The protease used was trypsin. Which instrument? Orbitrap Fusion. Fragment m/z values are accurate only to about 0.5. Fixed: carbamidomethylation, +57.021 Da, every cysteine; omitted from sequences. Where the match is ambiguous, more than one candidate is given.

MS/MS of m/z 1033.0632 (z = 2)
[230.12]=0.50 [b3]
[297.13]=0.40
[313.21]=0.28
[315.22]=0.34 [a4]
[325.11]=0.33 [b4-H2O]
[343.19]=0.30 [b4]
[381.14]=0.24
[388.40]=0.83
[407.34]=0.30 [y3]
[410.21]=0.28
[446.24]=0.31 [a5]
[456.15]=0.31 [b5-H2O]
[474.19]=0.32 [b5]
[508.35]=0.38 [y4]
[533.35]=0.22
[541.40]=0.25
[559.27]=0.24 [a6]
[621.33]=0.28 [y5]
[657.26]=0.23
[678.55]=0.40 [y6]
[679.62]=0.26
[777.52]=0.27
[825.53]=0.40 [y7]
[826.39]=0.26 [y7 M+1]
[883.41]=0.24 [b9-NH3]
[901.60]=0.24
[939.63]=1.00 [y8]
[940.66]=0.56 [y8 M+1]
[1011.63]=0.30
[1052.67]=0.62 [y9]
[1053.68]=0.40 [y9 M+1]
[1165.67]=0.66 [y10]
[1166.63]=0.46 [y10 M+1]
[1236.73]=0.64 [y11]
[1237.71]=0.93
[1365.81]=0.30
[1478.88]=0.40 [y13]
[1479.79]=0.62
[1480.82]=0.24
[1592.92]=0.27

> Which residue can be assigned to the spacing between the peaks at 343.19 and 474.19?
Delta = 131.00; match: methionine (M) (residue mass 131.04).

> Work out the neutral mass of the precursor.
By the relation M = (m/z − 1.00728) × 2, M is 2064.112 Da.

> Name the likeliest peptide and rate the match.
GDGLMLNQALINFGLTFLK (secure, 99%)

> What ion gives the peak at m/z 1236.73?
The peak at m/z 1236.73 belongs to y11, i.e. the last 11 residues (ALINFGLTFLK), charge 1+.

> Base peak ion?
m/z 939.63 is identified as y8, representing the last 8 residues (NFGLTFLK), charge 1+.

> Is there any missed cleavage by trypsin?
It has none.